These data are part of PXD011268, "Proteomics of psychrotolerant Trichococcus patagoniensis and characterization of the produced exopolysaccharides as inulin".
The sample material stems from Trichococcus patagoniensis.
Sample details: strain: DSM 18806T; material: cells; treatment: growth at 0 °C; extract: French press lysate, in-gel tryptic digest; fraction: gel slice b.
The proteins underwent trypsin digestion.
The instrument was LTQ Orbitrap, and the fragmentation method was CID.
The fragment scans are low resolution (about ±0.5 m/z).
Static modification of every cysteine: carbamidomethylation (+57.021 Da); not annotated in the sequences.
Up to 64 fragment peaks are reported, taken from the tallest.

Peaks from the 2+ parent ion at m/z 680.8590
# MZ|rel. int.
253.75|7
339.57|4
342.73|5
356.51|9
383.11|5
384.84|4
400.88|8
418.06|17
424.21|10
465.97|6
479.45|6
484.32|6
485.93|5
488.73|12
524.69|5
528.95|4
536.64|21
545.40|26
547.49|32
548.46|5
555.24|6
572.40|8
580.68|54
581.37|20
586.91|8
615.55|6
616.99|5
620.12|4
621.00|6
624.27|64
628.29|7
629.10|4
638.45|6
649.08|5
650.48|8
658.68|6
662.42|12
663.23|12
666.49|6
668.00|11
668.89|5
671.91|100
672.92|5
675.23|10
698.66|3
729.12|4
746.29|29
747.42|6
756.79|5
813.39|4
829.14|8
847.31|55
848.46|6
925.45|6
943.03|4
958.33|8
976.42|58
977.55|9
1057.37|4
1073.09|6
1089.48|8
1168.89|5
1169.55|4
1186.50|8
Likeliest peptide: ISAIETAKENER
How sure: 0.99
Modified residues: none | Cleavages seen: 10 of 11 | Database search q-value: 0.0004 | Protein's organism: Trichococcus patagoniensis
Fragment ions: precursor-H2O++ at 671.91, y11++ at 624.27, y8 at 976.42, y7 at 847.31, y10++ at 580.68, y6 at 746.29, y9++ at 545.40, y3 at 418.06, y8++ at 488.73, y7++ at 424.21, y5 at 675.23, y8 iso1 at 977.55, b11 at 1186.50, y9 at 1089.48, y8-H2O at 958.33, y7 iso1 at 848.46, b9-H2O at 925.45, y6 iso1 at 747.42, b11-NH3 at 1169.55, b10 at 1057.37